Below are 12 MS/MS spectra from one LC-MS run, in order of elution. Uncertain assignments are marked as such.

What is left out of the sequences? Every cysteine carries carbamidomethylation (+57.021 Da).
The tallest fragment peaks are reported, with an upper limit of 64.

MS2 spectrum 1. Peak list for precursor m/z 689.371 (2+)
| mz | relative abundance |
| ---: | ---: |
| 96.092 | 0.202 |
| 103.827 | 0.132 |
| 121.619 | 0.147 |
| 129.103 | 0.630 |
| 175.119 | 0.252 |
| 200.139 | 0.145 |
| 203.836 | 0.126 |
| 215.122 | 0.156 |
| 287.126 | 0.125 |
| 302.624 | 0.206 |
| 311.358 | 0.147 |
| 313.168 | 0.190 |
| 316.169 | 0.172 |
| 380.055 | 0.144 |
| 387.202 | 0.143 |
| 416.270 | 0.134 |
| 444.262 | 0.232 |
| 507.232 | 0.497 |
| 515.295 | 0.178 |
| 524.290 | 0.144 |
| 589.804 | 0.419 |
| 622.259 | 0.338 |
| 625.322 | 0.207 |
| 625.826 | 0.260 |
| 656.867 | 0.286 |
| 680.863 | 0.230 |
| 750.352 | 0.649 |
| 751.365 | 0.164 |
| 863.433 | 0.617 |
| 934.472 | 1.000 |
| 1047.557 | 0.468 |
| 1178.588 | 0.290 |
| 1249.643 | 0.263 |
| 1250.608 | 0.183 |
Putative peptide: no reliable match

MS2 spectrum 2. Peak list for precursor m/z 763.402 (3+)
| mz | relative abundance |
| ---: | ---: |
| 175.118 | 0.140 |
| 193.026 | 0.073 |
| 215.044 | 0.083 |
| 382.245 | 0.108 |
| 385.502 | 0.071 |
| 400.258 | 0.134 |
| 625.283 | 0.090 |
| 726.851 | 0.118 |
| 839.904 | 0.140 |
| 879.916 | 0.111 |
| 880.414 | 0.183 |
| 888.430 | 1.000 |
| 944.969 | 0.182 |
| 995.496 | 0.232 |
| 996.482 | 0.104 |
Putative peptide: no confident match

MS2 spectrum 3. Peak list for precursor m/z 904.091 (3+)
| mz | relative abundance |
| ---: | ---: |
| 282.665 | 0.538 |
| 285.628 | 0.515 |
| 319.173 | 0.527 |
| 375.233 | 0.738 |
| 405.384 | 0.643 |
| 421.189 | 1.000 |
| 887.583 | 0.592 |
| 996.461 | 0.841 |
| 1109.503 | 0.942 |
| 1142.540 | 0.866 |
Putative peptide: LFCISGHVNNPCTVEEEM[+15.9949]SISLR at M+2
Match confidence: 0.60
Runners-up: something else (0.40)
Explained peaks: 375.233 [y3], 421.189 [b3], 1109.503 [y9], 1142.540 [b10]

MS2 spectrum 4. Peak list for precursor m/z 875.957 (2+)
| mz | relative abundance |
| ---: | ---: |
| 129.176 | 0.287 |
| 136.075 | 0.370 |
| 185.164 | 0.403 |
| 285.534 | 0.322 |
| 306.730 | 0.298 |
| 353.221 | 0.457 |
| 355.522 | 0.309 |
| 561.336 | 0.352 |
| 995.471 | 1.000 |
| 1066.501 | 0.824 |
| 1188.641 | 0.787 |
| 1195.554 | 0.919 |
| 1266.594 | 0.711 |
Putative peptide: IVSALAEAGGSLEDVYR at M+1
Match confidence: 0.90
Intensity explained: 67%; Bonds covered: 4 of 16; Protein match: Dihydroxyacetone kinase (ASPBRDRAFT_113100, A0A1L9V059)
Explained peaks: 136.075 [immonium Y], 185.164 [a2], 353.221 [b4-H2O], 995.471 [y9], 1066.501 [y10], 1195.554 [y11], 1266.594 [y12]

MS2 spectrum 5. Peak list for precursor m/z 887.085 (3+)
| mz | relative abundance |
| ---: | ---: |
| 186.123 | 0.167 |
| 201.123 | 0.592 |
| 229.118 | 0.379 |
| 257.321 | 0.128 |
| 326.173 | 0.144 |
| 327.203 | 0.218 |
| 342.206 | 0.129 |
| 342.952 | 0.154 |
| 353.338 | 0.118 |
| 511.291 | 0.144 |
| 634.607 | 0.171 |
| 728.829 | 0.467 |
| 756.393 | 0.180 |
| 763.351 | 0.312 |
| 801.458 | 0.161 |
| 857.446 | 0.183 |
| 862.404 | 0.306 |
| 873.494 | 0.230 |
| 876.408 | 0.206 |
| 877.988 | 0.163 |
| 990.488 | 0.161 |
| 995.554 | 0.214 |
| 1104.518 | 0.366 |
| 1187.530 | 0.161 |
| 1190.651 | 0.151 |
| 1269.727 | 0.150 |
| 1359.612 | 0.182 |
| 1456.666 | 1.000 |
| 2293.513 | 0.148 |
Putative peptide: no peptide assigned

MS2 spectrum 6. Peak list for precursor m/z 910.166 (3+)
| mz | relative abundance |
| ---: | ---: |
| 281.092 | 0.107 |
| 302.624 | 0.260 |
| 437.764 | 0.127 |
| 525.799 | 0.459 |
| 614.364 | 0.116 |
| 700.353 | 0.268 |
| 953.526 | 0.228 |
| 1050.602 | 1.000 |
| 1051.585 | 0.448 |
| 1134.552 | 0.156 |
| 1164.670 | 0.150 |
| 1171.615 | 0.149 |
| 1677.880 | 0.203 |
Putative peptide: GIFPVASITHANEGGILPPLEPGTIAR at M+1
Match confidence: 0.60
Runners-up: something else (0.40)
Explained peaks: 525.799 [y10++], 614.364 [y6], 953.526 [y9], 1050.602 [y10], 1677.880 [b17]

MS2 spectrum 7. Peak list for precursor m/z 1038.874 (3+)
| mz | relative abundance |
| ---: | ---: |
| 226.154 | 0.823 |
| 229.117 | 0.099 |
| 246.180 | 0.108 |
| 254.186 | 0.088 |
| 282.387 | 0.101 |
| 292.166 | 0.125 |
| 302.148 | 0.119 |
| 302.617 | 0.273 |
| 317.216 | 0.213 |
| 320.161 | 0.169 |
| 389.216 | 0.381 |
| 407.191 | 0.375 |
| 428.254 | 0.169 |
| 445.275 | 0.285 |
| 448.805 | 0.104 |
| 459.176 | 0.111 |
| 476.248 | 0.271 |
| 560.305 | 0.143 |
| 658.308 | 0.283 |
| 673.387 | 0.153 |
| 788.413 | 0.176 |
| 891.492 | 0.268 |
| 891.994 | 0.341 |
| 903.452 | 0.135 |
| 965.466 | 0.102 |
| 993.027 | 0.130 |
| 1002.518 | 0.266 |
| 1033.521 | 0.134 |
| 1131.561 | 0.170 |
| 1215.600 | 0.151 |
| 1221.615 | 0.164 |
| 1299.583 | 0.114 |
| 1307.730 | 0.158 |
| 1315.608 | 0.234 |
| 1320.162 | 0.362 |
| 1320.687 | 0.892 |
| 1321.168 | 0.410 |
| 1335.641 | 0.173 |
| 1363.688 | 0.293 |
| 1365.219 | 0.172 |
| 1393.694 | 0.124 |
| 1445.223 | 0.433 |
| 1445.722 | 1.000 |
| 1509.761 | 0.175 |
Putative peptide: PKYSPIVQELRDELLW[+15.9949]EVDDLDQAVK
Match confidence: 0.75
Runners-up: something else (0.25)
Explained peaks: 226.154 [b2], 229.117 [int. EV], 246.180 [y2], 292.166 [int. KY], 317.216 [y3], 389.216 [b3], 428.254 [y4-NH3], 445.275 [y4], 476.248 [b4], 560.305 [y5], 658.308 [y11-H2O++], 673.387 [y6], 788.413 [y7], 891.492 [b15++], 891.994 [b15++ iso1], 903.452 [y8], 1002.518 [y9], 1131.561 [y10], 1221.615 [b20++], 1315.608 [y11-H2O], 1320.162 [y22++], 1363.688 [y23++], 1445.223 [y24++], 1445.722 [y24++ iso1]

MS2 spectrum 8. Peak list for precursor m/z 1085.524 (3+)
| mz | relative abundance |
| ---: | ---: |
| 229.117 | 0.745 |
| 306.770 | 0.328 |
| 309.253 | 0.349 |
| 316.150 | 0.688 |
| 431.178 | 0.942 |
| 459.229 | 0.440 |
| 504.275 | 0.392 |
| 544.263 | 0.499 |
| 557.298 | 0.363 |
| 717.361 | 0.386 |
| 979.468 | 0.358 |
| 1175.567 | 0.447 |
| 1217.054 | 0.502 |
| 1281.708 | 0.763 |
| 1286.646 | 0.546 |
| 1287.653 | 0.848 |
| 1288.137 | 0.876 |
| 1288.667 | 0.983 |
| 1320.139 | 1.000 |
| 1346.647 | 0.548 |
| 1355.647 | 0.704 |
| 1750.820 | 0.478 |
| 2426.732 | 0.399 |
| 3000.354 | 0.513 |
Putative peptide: DLSDIAPSGGLFTQTPM[+15.9949]ANSELFEQIRDGK at M+1
Match confidence: 0.55
Runners-up: something else (0.45)
Explained peaks: 229.117 [b2], 316.150 [b3], 431.178 [b4], 544.263 [b5], 1288.137 [y24-CH4SO++], 1320.139 [y24++], 1346.647 [y25-H2O++], 1355.647 [y25++], 1750.820 [y15]

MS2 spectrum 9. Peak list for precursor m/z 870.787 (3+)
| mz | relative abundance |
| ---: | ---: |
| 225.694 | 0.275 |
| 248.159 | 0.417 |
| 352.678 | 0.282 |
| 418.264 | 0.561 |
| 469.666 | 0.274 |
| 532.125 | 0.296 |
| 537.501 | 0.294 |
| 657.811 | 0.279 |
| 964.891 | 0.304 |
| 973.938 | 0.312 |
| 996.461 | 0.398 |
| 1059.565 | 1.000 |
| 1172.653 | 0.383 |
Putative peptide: LVSTM[+15.9949]AVDYLAEQIGDQELVGLTK at M+1
Match confidence: 0.60
Runners-up: something else (0.40)
Explained peaks: 248.159 [y2], 418.264 [y4], 996.461 [b9], 1059.565 [y10], 1172.653 [y11]

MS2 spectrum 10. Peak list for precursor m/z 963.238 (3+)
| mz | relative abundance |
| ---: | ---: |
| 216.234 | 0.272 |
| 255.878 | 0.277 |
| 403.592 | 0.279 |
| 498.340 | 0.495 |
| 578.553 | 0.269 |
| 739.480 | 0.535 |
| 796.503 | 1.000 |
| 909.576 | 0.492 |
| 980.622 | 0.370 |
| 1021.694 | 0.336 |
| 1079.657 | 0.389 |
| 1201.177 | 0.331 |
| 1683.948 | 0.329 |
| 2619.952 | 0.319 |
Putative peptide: AASAALGNLAVNADNKVLIVALGGLAPLIR at M+2
Match confidence: 0.55
Runners-up: something else (0.45)
Explained peaks: 498.340 [y4], 739.480 [y7], 796.503 [y8], 909.576 [y9], 980.622 [y10]

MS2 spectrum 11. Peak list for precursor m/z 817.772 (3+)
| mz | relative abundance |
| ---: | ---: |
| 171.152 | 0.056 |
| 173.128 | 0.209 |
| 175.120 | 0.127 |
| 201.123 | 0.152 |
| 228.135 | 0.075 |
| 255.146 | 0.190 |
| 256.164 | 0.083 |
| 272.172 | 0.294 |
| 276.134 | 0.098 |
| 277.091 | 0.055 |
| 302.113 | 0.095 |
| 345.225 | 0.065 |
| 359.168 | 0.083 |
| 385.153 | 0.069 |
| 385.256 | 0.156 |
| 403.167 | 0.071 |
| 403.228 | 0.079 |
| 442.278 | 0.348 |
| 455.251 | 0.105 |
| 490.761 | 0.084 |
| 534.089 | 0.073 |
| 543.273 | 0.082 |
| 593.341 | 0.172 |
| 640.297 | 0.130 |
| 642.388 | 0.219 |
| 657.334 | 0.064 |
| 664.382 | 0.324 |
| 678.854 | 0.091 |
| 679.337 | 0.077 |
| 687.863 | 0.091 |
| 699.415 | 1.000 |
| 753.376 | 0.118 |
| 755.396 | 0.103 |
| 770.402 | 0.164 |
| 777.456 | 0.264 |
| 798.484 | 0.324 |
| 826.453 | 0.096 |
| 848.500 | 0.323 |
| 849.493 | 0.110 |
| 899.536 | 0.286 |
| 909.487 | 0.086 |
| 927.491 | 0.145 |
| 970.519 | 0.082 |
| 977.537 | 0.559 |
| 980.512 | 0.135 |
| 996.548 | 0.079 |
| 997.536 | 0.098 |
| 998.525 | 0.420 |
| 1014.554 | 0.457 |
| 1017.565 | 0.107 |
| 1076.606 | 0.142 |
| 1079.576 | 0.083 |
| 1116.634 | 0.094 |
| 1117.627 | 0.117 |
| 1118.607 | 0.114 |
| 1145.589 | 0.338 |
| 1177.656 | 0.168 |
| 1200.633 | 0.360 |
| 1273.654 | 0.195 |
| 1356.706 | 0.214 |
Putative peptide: AVAERVEATAFQTVEALATFVAR at M+1
Match confidence: 0.99
Intensity explained: 48%; Bonds covered: 14 of 22; Protein match: dihydroneopterin aldolase (ASPBRDRAFT_125285, A0A1L9UK33)
Explained peaks: 173.128 [int. TV-CO], 175.120 [y1], 201.123 [int. TV], 255.146 [b5-H2O++], 256.164 [int. ALA], 276.134 [int. FQ], 345.225 [y3], 455.251 [b9-H2O++], 490.761 [b10-H2O++], 593.341 [y5], 664.382 [y6], 678.854 [b13-H2O++], 679.337 [b13-NH3++], 687.863 [b13++], 755.396 [b7], 777.456 [y7], 826.453 [b8], 848.500 [y8], 909.487 [b9-H2O], 927.491 [b9], 977.537 [y9], 980.512 [b10-H2O], 998.525 [b10], 1076.606 [y10], 1145.589 [b11], 1177.656 [y11], 1273.654 [b12], 1356.706 [b13-H2O]

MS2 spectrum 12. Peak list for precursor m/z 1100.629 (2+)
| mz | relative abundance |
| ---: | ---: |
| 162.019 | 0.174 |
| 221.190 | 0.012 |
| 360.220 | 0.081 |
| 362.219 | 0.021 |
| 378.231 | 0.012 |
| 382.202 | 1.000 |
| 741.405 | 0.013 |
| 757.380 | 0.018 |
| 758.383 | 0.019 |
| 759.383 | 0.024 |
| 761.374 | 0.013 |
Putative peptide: AIGIQM[+15.9949]LEEAIQRIEARIK at M+2
Match confidence: 0.45
Runners-up: something else (0.55)
Explained peaks: nothing assigned

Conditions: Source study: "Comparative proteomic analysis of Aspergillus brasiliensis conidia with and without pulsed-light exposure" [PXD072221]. The biological source of the sample is Aspergillus brasiliensis CBS 101740. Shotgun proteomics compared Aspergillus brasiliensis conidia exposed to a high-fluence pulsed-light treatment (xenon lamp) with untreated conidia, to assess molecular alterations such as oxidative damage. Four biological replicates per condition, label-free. Conditions of this sample: strain: CBS 101740; material: conidia; treatment: pulsed light; dose: 1.24 J/cm2. Digestion enzyme: trypsin. The peptides were measured on Q Exactive HF.